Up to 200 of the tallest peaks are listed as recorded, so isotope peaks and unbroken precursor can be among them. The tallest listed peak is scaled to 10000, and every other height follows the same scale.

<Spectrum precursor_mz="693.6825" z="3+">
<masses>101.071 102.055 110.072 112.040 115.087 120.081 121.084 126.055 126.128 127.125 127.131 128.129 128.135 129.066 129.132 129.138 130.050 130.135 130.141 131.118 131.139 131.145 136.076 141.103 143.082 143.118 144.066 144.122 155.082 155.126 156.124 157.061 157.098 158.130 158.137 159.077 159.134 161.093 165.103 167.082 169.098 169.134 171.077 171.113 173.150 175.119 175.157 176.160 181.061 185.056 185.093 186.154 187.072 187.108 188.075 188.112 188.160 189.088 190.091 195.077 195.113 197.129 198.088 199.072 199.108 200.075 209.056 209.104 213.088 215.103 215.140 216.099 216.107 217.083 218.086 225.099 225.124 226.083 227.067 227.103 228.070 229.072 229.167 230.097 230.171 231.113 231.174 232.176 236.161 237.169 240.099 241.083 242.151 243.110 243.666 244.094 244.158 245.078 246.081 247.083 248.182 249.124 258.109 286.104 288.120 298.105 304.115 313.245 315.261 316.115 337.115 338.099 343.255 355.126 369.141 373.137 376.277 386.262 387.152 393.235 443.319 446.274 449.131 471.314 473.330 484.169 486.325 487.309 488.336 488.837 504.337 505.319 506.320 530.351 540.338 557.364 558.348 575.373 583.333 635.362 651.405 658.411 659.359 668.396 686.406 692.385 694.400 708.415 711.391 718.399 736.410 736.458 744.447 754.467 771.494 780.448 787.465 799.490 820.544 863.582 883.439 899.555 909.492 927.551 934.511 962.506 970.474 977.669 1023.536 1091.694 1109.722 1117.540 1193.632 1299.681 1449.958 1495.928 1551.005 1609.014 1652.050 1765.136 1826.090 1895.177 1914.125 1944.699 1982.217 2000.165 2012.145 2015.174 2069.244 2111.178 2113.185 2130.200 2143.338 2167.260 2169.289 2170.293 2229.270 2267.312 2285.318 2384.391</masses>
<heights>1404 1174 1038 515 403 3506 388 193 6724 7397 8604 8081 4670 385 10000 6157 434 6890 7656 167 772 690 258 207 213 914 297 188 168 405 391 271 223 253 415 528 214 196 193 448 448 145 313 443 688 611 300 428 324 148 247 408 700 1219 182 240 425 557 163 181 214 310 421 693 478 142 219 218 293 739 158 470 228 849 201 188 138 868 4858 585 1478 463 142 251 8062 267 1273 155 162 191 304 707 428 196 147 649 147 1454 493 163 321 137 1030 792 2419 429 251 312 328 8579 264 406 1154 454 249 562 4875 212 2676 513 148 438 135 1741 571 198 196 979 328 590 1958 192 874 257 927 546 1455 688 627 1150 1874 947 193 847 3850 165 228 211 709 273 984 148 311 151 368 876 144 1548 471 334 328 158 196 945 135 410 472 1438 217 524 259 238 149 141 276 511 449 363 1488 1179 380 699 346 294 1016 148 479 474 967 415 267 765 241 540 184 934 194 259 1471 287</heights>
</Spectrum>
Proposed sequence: [+229.1629]-YLETPEFSGDGAHALSR
Match probability: 90%
Monoisotopic mass: 2078.0272 Da; Precursor error: -0.7 ppm; Share of listed intensity explained: 47%; Protein's organism: Homo sapiens; Observed mass: 2078.026 Da
Peak annotations: 102.055 E immonium; 110.072 H immonium; 120.081 F immonium; 121.084 F immonium 13C; 126.128 tag reporter; 127.125 tag reporter; 127.131 tag reporter; 128.129 tag reporter; 128.135 tag reporter; 129.132 tag reporter; 129.138 tag reporter; 130.135 tag reporter; 130.141 tag reporter; 131.139 tag reporter; 131.145 tag reporter; 136.076 Y immonium; 175.119 y(1); 230.171 tag ion; 231.174 tag ion 13C; 232.176 tag ion 13C2; 393.235 b(1); 446.274 y(4); 506.320 b(2); 583.333 y(5); 635.362 b(3); 708.415 a(4); 711.391 y(7); 718.399 b(4)-H2O; 736.410 b(4); 883.439 y(9); 934.511 a(6); 962.506 b(6); 970.474 y(10); 1117.540 y(11)

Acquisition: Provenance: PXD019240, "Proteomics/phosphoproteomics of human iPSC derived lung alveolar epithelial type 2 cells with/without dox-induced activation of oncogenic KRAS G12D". Sample source (organism): Homo sapiens. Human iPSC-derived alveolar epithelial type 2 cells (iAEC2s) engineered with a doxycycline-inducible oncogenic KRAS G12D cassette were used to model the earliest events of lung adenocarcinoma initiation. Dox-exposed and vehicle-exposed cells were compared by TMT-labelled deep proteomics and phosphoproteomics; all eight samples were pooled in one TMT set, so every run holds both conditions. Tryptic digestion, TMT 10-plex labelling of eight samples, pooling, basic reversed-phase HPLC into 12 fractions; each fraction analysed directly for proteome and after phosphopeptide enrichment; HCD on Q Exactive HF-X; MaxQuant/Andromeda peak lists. Sample conditions: strain: iPSC line with NKX2-1 GFP and SFTPC tdTomato reporters; material: iPSC-derived alveolar epithelial type 2 cells; genotype: doxycycline-inducible KRAS G12D in AAVS1; extract: whole proteome; tmt mix: doxycycline vs vehicle. Protease used: trypsin. Analysis was carried out on Q Exactive HF-X. Multiply charged fragments may be listed at their singly charged m/z, since the data were charge-deconvoluted.